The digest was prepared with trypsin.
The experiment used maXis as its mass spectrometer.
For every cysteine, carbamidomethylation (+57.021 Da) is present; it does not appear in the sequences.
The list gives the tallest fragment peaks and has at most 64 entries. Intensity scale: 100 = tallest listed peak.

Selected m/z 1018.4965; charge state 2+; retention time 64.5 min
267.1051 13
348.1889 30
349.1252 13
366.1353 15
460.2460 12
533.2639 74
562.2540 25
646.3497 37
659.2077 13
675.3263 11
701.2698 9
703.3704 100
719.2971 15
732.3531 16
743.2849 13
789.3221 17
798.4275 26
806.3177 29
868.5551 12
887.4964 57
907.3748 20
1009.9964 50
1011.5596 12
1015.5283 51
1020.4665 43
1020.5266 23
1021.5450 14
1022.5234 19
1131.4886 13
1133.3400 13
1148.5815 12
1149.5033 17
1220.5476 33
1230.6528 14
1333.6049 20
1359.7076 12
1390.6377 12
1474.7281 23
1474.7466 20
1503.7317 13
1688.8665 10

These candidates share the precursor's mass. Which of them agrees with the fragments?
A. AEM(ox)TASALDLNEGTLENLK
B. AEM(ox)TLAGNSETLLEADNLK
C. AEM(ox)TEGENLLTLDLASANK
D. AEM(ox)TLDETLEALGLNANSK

D: AEM(ox)TLDETLEALGLNANSK. b and y ions with a match: 1 for A, 3 for B, 1 for C and 18 for D.

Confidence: 99%
Fragment ions:
* 348.1889 = y3
* 533.2639 = y5
* 646.3497 = y6
* 703.3704 = y7
* 887.4964 = y9
* 1230.6528 = y12
* 1359.7076 = y13
* 1474.7466 = y14
* 1688.8665 = y16
* 562.2540 = b5
* 806.3177 = b7
* 907.3748 = b8
* 1020.4665 = b9
* 1149.5033 = b10
* 1220.5476 = b11
* 1333.6049 = b12
* 1390.6377 = b13
* 1503.7317 = b14
* 1131.4886 = b10-18
* 1009.9964 = p-17(2+)